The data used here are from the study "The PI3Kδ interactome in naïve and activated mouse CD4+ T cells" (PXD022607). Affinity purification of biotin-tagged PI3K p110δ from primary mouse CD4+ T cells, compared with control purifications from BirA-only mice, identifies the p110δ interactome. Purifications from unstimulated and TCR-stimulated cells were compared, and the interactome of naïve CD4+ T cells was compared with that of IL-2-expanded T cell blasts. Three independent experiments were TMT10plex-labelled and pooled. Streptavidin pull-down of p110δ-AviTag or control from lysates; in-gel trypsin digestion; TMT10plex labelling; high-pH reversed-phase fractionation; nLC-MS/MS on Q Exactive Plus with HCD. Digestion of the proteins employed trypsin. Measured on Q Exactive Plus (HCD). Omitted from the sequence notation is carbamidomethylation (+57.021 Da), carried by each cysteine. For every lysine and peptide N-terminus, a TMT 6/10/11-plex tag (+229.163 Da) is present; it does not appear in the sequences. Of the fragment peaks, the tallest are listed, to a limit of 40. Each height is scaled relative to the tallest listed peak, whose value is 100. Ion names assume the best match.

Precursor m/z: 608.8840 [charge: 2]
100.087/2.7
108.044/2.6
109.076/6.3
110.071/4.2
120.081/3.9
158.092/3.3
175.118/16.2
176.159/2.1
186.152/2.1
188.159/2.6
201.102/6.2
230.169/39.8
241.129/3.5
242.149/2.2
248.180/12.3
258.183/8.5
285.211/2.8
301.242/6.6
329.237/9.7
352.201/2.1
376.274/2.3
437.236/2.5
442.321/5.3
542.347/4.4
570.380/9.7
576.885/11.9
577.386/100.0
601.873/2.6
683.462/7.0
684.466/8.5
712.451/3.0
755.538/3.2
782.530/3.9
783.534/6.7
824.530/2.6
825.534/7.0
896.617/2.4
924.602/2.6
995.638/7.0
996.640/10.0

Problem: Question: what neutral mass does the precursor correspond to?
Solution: Taking the proton mass 1.00728 off the m/z and then multiplying by 2 gives 1215.753 Da.

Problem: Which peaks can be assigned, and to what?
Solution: 175.118 y1 +R; 329.237 b1 +V; 442.321 b2 +I; 570.380 b3 +Q; 683.462 b4 +I; 782.530 b5 +V; 158.092 y1-NH3; 824.530 y7-CH4SO; 301.242 a1; 576.885 p-CH4SO 2+; 230.169 tag ion

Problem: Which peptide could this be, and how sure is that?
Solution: VIQIVLM(+15.99)R 0.99

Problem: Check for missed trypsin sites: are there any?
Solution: Missed sites: 0.

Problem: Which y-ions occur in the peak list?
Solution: y1.